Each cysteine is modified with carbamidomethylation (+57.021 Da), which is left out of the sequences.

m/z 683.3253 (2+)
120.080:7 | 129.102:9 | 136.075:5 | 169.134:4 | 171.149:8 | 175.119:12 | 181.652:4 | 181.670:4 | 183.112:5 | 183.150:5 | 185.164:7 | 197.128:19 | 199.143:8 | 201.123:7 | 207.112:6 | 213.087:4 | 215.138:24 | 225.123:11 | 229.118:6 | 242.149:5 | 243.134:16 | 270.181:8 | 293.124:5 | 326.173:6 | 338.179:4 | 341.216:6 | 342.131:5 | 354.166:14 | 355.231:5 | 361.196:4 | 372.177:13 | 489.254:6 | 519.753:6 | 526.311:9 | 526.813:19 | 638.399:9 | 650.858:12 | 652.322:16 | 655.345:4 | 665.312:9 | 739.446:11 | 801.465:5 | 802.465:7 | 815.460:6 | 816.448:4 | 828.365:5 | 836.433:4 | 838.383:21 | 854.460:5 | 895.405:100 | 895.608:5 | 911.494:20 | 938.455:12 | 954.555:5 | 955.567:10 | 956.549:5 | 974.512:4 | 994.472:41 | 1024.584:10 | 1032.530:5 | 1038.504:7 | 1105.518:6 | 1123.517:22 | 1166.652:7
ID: ELEVGGEYQWR
Assignment confidence: firm, 99%
Also possible: nothing close
Precursor mass error: -0.0 ppm; Intensity explained: 48%; Backbone bonds with an ion: 8 of 10; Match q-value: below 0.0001; Protein match: Glutamate synthase [NADPH] large chain (gltB, P96218); Protein's organism: Mycobacterium tuberculosis; Observed mass: 1364.636 Da
Peak labels:
immonium Y 136.08
y1 175.12
internal-EV-CO 201.12
a2 215.14
b2-H2O 225.12
internal-EV 229.12
b2 243.13
b3-H2O 354.17
y2 361.20
b3 372.18
y3 489.25
y4 652.32
y6 838.38
y7 895.41
y8 994.47
y9 1123.52
Apparently also in the isolation window: VVAALGDTPVPVAR (2+), giving b2 199.14, b3 270.18, b4 341.22, y6 638.40, y7 739.45, y9 911.49, y12 1166.65

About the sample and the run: Source species: Mycobacterium tuberculosis H37Rv. The proteins underwent trypsin digestion. Acquired on Orbitrap Eclipse.